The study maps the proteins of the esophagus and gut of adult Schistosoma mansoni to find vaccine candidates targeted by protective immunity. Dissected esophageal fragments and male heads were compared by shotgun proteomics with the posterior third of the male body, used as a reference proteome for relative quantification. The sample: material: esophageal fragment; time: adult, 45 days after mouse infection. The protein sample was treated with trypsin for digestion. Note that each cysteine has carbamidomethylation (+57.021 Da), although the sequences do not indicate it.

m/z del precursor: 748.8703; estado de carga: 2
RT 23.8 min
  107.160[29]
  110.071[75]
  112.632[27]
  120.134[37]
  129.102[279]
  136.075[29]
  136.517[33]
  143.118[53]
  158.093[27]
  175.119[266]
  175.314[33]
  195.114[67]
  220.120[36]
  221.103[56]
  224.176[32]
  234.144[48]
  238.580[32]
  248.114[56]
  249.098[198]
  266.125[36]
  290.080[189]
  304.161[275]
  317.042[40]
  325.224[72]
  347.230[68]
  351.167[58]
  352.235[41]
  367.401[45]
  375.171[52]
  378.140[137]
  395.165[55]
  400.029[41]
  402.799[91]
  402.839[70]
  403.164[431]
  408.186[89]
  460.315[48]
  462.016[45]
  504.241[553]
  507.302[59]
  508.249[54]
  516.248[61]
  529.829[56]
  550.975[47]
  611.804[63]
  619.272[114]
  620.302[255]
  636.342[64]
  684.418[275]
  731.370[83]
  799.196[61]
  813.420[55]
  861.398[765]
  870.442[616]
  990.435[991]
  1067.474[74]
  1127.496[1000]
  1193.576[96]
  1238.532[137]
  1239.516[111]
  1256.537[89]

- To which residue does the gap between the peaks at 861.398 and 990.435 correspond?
  Difference 129.037, in line with glutamate (E) (residue mass 129.043).

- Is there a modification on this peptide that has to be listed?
  No, none.

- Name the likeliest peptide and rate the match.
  {"KIQHEIEDAEER": "near certain, 99%"}

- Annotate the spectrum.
  y1 at 175.12, y2 at 304.16, y4 at 504.24, y5 at 619.27, y7 at 861.40, y8 at 990.44, y9 at 1127.50, b4 at 507.30, b5 at 636.34, b10 at 1193.58, y1-NH3 at 158.09, y10-NH3 at 1238.53, b2-H2O at 224.18, b3-H2O at 352.24, internal-QH at 266.13, internal-QHE at 395.17, internal-IQHE at 508.25, imm(H) at 110.07